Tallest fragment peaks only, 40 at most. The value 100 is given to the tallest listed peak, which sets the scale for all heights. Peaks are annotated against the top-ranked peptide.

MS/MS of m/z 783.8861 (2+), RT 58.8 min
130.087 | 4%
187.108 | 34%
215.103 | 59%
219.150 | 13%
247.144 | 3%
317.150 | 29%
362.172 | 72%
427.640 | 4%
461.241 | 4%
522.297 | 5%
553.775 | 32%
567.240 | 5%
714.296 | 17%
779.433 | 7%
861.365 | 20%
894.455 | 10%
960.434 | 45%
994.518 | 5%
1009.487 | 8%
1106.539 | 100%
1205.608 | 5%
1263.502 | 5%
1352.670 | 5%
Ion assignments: 1106.539: y(9); 362.172: b(3); 215.103: b(2); 187.108: a(2); 553.775: y(9)^2; 714.296: internal-PDDKEE; 219.150: internal-VF-CO; 894.455: y(7); 1009.487: y(8); 779.433: y(6); 1205.608: y(10); 1352.670: y(11); 522.297: y(4); 130.087: y(1)-NH3; 461.241: b(4); 247.144: internal-VF
ID: DVFVPDDKEEFVK
Assignment confidence: 99%
Modifications: none
Elemental formula: C72H107N15O24
Error: -2.4 ppm
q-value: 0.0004
Organism: Mus musculus

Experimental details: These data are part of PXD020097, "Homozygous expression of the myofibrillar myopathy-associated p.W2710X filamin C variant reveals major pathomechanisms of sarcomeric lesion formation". The analysed material came from Mus musculus. Laser microdissection of type I and II soleus fiber sarcoplasm; formic acid lysis, reduction/alkylation, tryptic digestion; ~200 ng peptides on UltiMate 3000 nano LC coupled to Q Exactive, label-free DDA; Mascot search, spectral counting. enzyme=trypsin. Instrument used: Q Exactive.